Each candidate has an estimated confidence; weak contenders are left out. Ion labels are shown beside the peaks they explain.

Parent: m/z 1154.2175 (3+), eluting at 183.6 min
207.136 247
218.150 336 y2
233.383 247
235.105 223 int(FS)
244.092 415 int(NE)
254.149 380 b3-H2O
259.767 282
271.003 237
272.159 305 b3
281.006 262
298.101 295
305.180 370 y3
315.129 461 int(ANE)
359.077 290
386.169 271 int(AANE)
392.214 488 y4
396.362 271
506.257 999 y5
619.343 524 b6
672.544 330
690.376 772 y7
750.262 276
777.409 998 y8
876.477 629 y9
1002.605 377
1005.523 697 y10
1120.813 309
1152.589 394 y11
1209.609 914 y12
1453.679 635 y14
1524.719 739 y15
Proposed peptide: VATIFSYAANEAQDAVGDIADEGFEVSALNSSAK (90%)
PTMs: none; Calculated monoisotopic mass: 3459.6318 Da; Error: -0.3 ppm; Explained intensity: 75%; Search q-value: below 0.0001; Species: Chlorobaculum tepidum; Order not shown by the fragments: V1-T3, I4-S6, Y7-I19, D21-E22, A28-L29, A33-K34

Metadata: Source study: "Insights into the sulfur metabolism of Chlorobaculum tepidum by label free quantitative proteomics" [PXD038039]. Taxon: Chlorobaculum tepidum TLS. Conditions of this sample: material: whole cell lysate; time: 20 hours post incubation. Protease: trypsin. Which fragmentation method? HCD.